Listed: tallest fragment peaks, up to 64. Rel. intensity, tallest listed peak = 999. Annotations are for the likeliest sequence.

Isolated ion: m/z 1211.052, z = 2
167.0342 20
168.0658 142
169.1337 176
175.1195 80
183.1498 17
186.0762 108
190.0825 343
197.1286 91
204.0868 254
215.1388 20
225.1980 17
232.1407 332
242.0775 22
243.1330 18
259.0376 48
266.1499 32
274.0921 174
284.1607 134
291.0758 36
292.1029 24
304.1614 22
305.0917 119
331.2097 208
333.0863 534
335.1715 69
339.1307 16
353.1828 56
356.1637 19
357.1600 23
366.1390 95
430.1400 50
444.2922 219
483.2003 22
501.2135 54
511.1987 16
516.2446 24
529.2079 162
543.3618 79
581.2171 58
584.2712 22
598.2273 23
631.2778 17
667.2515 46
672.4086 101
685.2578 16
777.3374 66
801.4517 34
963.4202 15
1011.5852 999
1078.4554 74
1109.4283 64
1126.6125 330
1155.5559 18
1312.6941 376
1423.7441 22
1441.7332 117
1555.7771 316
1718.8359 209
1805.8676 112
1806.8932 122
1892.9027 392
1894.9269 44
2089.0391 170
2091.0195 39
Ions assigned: 175.1195 is y1 +R, 232.1407 is y2 +G, 331.2097 is y3 +V, 444.2922 is y4 +I, 543.3618 is y5 +V, 672.4086 is y6 +E, 801.4517 is y7 +E, 1011.5852 is y9 +PL, 1126.6125 is y10 +D, 1312.6941 is y11 +W, 1441.7332 is y12 +E, 1555.7771 is y13 +N, 1718.8359 is y14 +Y, 1805.8676 is y15 +S, 1892.9027 is y16 +S, 2089.0391 is y18 +PV, 333.0863 is b2 +[+57.0215]-DC[+57.0215], 430.1400 is b3 +P, 529.2079 is b4 +V, 1109.4283 is b9, 511.1987 is b4-H2O, 598.2273 is b5-H2O, 685.2578 is b6-H2O, 305.0917 is a2, 501.2135 is a4, 169.1337 is internal PV-CO, 197.1286 is internal PV, 215.1388 is internal LE-CO, 243.1330 is internal LE, 266.1499 is internal PVS-H2O, 284.1607 is internal PVS, 357.1600 is internal C[+57.0215]PV
Plausible peptides:
1) [+57.0215]-DC[+57.0215]PVSSYNEWDPLEEVIVGR, probability 85%
2) D[+57.0215]C[+57.0215]PVSSYNEWDPLEEVIVGR, probability 5%
Modifications: carbamidomethylation on the N-terminus and carbamidomethylation on C2; Chemical formula: C105H157N27O37S; Theoretical neutral mass: 2420.0954 Da; Organism: Mus musculus; Neutral mass: 2420.089 Da

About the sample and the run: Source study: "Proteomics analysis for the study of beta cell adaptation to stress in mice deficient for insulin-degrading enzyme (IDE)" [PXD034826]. The sample material stems from Mus musculus. Recorded for this sample: strain: NOD; material: pancreatic islets. Proteins were subjected to digestion with trypsin. Run on timsTOF. Multiply charged fragments may be listed at their singly charged m/z, since the data were charge-deconvoluted.